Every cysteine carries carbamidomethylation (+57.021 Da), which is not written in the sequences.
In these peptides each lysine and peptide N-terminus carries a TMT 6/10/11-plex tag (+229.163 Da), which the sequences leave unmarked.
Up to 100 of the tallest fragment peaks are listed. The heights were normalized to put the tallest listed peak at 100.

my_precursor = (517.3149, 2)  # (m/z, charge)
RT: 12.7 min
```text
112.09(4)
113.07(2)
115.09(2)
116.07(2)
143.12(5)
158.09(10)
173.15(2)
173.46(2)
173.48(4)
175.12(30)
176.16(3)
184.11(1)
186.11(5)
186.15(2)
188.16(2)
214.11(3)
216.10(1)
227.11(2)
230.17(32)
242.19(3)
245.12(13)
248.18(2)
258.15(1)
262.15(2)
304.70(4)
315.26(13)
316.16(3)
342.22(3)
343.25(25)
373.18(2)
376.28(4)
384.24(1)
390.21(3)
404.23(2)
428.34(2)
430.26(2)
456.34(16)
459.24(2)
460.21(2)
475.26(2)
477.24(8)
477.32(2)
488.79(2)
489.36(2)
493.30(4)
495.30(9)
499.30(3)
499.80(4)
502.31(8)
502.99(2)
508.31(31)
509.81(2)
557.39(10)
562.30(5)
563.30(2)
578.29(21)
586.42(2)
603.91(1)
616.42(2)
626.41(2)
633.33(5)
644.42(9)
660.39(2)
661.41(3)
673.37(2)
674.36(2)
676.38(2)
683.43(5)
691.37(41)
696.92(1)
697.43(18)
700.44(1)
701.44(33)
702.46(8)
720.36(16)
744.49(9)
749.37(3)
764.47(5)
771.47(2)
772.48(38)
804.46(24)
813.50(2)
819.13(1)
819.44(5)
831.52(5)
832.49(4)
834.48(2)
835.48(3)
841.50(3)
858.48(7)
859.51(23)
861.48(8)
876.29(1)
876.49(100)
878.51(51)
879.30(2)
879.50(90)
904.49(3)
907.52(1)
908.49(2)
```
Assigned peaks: 175.12 y1 +R, 262.15 y2 +S, 390.21 y4 +GA, 477.24 y5 +S, 578.29 y6 +T, 691.37 y7 +L, 343.25 b1 +L, 456.34 b2 +L, 557.39 b3 +T, 644.42 b4 +S, 701.44 b5 +G, 772.48 b6 +A, 859.51 b7 +S, 158.09 y1-17, 245.12 y2-17, 316.16 y3-17, 373.18 y4-17, 459.24 y5-18, 460.21 y5-17, 673.37 y7-18, 626.41 b4-18, 683.43 b5-18, 841.50 b7-18, 315.26 a1, 428.34 a2, 616.42 a4, 744.49 a6, 508.31 p-18(2+), 216.10 internal SGA, 112.09 imm. R-17, 230.17 tag ion
Sequence: LLTSGASR
Confidence: 99%
Modified residues: only the fixed ones; Calculated mass: 1032.6130 Da; Error: +2.1 ppm; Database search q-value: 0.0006; Protein: Clathrin adaptor alpha/beta/gamma-adaptin appendage Ig-like subdomain domain-containing protein (CHLRE_12g488850v5, A0A2K3D282); Residues: 151-158; Neutral mass: 1032.615 Da; Stretches of unproven order: none

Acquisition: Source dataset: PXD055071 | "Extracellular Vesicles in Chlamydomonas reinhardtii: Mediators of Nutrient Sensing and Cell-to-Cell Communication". The sample was sourced from Chlamydomonas reinhardtii. Conditions of this sample: material: extracellular vesicles from culture medium. The digest was prepared with trypsin. MS2 spectra: HCD, acquired on Orbitrap Fusion.